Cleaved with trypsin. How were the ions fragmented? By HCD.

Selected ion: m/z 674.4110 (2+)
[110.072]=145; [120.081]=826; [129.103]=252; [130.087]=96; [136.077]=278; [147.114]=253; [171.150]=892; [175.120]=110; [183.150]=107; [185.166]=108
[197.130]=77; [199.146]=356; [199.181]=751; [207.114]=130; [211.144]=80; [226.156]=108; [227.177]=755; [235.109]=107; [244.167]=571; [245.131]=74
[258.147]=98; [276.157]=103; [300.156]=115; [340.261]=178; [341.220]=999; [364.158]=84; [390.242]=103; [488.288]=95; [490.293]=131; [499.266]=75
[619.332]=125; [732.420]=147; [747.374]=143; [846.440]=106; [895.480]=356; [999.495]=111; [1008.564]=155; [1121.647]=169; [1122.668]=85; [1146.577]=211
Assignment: LLLLYLETIEK
Match probability: 99%
Mods: none
Formula: C65H110N12O18
Mass error: +1.0 ppm
Matched intensity: 41%
Backbone bonds with an ion: 8 of 10
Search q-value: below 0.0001
Measured neutral mass: 1346.807 Da
Order not shown by the fragments: T8-I9
Fragment assignments: y1-H2O 129.103, y1-NH3 130.087, imm(Y) 136.077, y1 147.114, a2 199.181, b2 227.177, y2-H2O 258.147, y2 276.157, b3 340.261, LLY internal 390.242, y4 490.293, y5 619.332, y6 732.420, y7 895.480, y8 1008.564, y9 1121.647